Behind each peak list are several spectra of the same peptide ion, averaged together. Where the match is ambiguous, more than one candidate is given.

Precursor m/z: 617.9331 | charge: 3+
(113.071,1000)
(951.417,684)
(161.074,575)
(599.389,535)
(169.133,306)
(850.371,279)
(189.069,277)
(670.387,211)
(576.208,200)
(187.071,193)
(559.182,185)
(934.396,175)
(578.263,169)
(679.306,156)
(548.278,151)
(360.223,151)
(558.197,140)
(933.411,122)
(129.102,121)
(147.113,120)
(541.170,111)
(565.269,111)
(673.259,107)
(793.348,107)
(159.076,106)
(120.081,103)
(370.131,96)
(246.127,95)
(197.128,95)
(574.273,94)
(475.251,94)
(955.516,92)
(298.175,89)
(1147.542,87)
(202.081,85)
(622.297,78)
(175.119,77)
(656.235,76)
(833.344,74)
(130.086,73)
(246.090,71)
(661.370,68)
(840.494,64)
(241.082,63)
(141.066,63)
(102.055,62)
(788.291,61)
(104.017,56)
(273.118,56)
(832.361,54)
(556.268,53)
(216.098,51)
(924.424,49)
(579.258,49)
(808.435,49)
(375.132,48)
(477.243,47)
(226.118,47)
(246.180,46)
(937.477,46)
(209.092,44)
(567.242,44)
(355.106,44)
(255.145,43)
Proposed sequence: GMGESNP(+15.99)VT(+56.03)GNTC(+57.02)DNVK (99%)
Mods: oxidation on P7, propionylation on T9 and carbamidomethylation on C13; Theoretical neutral mass: 1850.7775 Da; Share of listed intensity explained: 30%; Cleavages seen: 9 of 16; Protein's organism: Escherichia coli
Ions assigned:
102.055  Imm-E
129.102  y1-18
130.086  y1-17
147.113  y1
161.074  a2
189.069  b2
246.090  b3
246.180  y2
273.118  int(GNT)
360.223  y3
375.132  b4
475.251  y4
558.197  b6-18
559.182  b6-17
576.208  b6
832.361  y15^2
833.344  y7-17
850.371  y7

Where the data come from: The sample was obtained from Escherichia coli. Ions fragmented via HCD.